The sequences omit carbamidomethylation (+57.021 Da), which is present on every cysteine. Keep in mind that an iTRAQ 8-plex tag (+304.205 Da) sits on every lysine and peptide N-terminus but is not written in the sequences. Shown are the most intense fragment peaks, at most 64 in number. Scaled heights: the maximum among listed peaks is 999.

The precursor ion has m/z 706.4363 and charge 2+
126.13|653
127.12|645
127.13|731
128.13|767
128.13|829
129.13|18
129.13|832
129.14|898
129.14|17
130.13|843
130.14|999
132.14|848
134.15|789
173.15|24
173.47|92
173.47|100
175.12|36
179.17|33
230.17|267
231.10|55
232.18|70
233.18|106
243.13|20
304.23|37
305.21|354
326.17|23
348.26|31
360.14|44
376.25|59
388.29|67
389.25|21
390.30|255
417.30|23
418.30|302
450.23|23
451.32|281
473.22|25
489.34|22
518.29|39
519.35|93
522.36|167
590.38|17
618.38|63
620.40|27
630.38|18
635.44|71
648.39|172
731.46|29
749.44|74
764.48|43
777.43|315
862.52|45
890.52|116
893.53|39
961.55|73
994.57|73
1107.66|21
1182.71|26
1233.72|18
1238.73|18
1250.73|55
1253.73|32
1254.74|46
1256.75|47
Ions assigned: whole tag at 305.21 | b4 at 777.43 | b1 at 418.30 | y1 at 451.32 | a1 at 390.30 | b3 at 648.39 | y2 at 522.36 | b5 at 890.52 | b2 at 519.35 | a4 at 749.44 | b6 at 961.55 | y6 at 994.57 | y3 at 635.44 | a5 at 862.52 | y4 at 764.48 | y5 at 893.53 | a3 at 620.40 | b3-H2O at 630.38
Rank 1: ITEELAK [moderate, 75%] or LTEELAK [very low, 25%]
Precursor neutral mass: 1410.858 Da

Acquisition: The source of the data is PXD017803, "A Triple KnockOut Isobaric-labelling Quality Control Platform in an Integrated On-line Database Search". The sample was taken from Saccharomyces cerevisiae. Proteolytic enzyme: trypsin. Fragmentation | HCD.